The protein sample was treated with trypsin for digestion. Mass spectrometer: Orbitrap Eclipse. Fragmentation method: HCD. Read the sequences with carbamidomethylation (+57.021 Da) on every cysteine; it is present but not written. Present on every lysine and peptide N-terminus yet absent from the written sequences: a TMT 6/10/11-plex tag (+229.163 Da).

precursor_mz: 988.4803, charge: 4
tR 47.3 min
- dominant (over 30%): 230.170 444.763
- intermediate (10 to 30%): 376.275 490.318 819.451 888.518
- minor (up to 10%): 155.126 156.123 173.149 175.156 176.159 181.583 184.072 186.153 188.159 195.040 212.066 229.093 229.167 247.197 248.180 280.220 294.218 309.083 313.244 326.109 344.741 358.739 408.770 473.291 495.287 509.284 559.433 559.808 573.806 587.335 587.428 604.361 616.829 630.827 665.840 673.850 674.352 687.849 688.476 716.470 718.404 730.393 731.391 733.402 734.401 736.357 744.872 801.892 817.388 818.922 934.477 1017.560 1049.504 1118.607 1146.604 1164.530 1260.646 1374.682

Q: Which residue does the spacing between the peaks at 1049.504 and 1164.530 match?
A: It works out to 115.026, which fits aspartate (D) (residue mass 115.027).

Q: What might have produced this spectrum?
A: KEGDEENNNNNNNEEINKDDDTNNNK
Match probability: 99%

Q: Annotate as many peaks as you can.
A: 376.275: y1, 490.318: y2, 604.361: y3, 718.404: y4, 819.451: y5, 934.477: y6, 1049.504: y7, 1164.530: y8, 587.428: b1, 294.218: b1^2, 716.470: b2, 358.739: b2^2, 888.518: b4, 444.763: b4^2, 1017.560: b5, 509.284: b5^2, 1146.604: b6, 573.806: b6^2, 1260.646: b7, 630.827: b7^2, 1374.682: b8, 687.849: b8^2, 744.872: b9^2, 801.892: b10^2, 473.291: y2-NH3, 587.335: y3-NH3, 736.357: b9-NH3^2, 559.433: a1, 688.476: a2, 1118.607: a6, 229.093: internal NN, 230.170: intact tag

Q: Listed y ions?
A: y1, y2, y3, y4, y5, y6, y7 and y8.

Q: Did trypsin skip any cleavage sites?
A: 2 left uncut: after K1 and K18.

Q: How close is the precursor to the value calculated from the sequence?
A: From the calculated m/z, 988.4806, an error of -0.3 ppm follows.

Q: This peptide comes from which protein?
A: Endoplasmic reticulum chaperone GRP170 (PF3D7_1344200, C0H5H0), residues 581 to 606.